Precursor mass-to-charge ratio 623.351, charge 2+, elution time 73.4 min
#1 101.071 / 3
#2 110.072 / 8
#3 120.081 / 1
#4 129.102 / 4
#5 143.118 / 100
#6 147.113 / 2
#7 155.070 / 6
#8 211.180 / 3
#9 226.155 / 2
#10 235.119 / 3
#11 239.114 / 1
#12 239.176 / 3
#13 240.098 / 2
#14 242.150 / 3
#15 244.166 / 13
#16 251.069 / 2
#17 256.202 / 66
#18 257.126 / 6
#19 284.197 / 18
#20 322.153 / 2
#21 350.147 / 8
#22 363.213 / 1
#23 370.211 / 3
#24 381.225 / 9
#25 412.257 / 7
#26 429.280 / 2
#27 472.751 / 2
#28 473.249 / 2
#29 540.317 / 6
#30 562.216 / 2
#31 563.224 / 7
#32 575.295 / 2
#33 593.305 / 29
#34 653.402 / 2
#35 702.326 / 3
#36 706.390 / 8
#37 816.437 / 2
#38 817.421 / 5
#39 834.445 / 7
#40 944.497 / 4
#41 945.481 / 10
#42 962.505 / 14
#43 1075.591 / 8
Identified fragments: {"147.113": "y1", "244.166": "y2", "381.225": "y3", "593.305": "y5", "706.390": "y6", "834.445": "y7", "962.505": "y8", "1075.591": "y9", "284.197": "b2", "412.257": "b3", "540.317": "b4", "653.402": "b5", "129.102": "y1-H2O", "226.155": "y2-H2O", "363.213": "y3-H2O", "575.295": "y5-H2O", "816.437": "y7-H2O", "817.421": "y7-NH3", "944.497": "y8-H2O", "945.481": "y8-NH3", "472.751": "y8-H2O^2", "473.249": "y8-NH3^2", "143.118": "a1", "256.202": "a2", "235.119": "internal HP", "242.150": "internal LQ", "257.126": "internal QQ", "350.147": "internal PDH", "370.211": "internal LQQ", "101.071": "Imm-Q", "110.072": "Imm-H"}
Proposed peptide: (+57.02)-ILQQIPDHPK
Confidence in the match: 85%
Other possibilities: another sequence or form - 15%
Formula: C56H92N16O16 | Calculated monoisotopic mass: 1244.6877 Da | Explained intensity: 91% | Bond coverage: 8 of 9 | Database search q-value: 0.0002 | From protein: Desmocollin-1 (DSC1, Q08554) | Location: 283-292

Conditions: Species: Homo sapiens. The sample: material: skin stratum corneum (tape strip); clinical group: actinic keratosis lesion. Enzyme: trypsin. Peptides were fragmented with HCD and the spectra were recorded on Q Exactive.